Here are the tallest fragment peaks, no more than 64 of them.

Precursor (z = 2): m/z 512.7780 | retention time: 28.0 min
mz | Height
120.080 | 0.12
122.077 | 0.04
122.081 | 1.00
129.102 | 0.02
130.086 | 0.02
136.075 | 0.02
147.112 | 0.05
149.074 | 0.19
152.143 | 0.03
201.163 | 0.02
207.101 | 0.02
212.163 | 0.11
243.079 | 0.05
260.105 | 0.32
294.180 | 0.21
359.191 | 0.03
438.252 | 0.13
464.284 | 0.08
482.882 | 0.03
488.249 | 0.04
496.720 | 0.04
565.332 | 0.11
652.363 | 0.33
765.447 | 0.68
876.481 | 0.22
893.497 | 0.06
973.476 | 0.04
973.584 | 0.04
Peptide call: MQLSTGLFK
Conf.: 99%
Precursor error: -0.8 ppm
Matched intensity: 60%
Bonds covered: 7 of 8
Protein match: Dynein heavy chain (SS50377_15593, V6LJN2)
Location: 3176-3184
Measured neutral mass: 1023.541 Da
Residues the ladder does not order: G6-L7
Peak annotations: imm F 120.080, y1-18 129.102, y1-17 130.086, y1 147.112, b2-17 243.079, b2 260.105, y2 294.180, int(LSTG) 359.191, y8-18^2+ 438.252, y4 464.284, y5 565.332, y6 652.363, y7 765.447, y8-17 876.481, y8 893.497

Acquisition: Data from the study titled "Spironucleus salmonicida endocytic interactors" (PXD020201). The specimen is from Spironucleus salmonicida. Sample conditions: extract: native anti-HA co-immunoprecipitation eluate. The proteins underwent trypsin digestion. MS instrument: Orbitrap Fusion Lumos.